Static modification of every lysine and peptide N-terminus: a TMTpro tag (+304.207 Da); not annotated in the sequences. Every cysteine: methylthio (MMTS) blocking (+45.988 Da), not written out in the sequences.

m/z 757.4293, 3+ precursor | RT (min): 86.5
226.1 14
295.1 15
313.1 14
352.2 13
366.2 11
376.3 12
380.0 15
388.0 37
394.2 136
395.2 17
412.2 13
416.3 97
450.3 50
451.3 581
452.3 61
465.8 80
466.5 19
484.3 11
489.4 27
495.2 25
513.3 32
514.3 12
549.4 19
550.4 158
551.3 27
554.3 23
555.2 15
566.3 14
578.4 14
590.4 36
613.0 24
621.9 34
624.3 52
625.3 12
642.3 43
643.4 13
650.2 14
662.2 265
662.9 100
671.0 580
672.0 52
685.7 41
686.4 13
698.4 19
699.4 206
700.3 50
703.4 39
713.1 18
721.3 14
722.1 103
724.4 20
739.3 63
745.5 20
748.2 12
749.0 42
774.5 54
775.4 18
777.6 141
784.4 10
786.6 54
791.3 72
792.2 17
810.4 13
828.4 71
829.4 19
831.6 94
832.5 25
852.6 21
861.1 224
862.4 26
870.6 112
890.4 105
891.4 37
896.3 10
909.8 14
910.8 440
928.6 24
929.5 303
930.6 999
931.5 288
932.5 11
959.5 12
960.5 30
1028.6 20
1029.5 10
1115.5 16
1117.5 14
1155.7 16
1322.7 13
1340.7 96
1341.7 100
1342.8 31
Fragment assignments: 416.3 = b6^2+; 451.3 = y1; 452.3 = y1 iso1; 489.4 = b2; 550.4 = y2; 551.3 = y2 iso1; 590.4 = b3; 613.0 = b10-H2O^2+; 621.9 = b10^2+; 671.0 = y9^2+; 699.4 = y3; 700.3 = y3 iso1; 703.4 = b4; 722.1 = b12^2+; 749.0 = y11^2+; 774.5 = b5; 775.4 = b5 iso1; 777.6 = b13-H2O^2+; 786.6 = b13^2+; 828.4 = y4; 829.4 = y4 iso1; 831.6 = b6; 832.5 = b6 iso1; 861.1 = b14^2+; 910.8 = b15^2+; 929.5 = y5; 930.6 = b7; 931.5 = b7 iso1; 1340.7 = y9; 1341.7 = b11; 1342.8 = b11 iso1
Peptide call: AITIAGVPQSVTECVK
Estimated probability: 99%
PTMs: only the fixed ones | Formula: C87[13C]14H174N20[15N]4O29S2 | Mass error: -0.5 ppm | Share of listed intensity explained: 72% | Taxon: Homo sapiens | Measured neutral mass: 2269.266 Da | Order not shown by the fragments: A1-I2, P8-S10

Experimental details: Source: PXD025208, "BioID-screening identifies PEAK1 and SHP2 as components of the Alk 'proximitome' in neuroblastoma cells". The sample was prepared from Homo sapiens. Experimental condition: strain: neuroblastoma cell line expressing inducible ALK-BirA*; material: cells; extract: streptavidin pull-down of biotinylated proteins. Proteolysis was carried out with trypsin. Run on Orbitrap Fusion Lumos, fragmented with CID. Fragment masses are of low resolution, good to about 0.5 m/z.